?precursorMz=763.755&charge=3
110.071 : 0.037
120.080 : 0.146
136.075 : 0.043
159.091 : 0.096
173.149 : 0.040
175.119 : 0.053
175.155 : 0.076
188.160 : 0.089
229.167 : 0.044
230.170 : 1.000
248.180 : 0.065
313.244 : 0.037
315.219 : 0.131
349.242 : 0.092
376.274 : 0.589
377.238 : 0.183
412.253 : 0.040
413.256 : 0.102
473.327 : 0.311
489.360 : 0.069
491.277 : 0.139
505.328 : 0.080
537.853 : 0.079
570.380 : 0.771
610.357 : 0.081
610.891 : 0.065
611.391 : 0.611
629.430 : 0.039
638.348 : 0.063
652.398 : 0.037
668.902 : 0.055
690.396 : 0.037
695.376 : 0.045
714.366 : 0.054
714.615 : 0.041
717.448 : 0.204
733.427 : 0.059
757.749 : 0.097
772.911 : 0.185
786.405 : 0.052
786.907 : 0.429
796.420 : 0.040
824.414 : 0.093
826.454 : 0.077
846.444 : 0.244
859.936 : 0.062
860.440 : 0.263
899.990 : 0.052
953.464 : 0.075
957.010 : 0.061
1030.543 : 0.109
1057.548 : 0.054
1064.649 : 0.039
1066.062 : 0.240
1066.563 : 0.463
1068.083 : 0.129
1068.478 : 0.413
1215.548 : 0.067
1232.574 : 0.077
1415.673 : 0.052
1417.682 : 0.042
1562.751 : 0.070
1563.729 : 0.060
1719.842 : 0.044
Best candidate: (+229.16)-FNFGEEDFK(+229.16)FPPK(+229.16)
Reliability: 99%
Molecular formula: C102[13C]12H164N19[15N]3O27 | Explained intensity: 65% | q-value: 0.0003 | From protein: ATP-dependent RNA helicase DDX1 (DDX1, Q90WU3) | Protein's organism: Gallus gallus | Precursor neutral mass: 2288.243 Da | Order taken from the database: none
Peak assignments: 120.080: imm. F; 230.170: intact tag; 349.242: a1; 376.274: y1; 377.238: b1; 473.327: y2; 491.277: b2; 537.853: y5^2; 570.380: y3; 610.357: a3; 611.391: y6^2; 638.348: b3; 652.398: internal FK(+229.16)F; 668.902: y7^2; 695.376: b4; 717.448: y4; 733.427: y8^2; 757.749: precursor-H2O^3; 786.907: b9^2; 796.420: a5; 824.414: b5; 826.454: y10^2; 860.440: b10^2; 899.990: y11^2; 957.010: y12^2; 1068.478: b7; 1215.548: b8

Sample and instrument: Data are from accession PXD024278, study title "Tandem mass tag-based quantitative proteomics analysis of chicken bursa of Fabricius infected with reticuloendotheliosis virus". Sample source (organism): Gallus gallus. Sample details: strain: specific-pathogen-free chicken; material: bursa of Fabricius; fraction: 5. Digestion enzyme: trypsin. Acquired on Q Exactive Plus with HCD.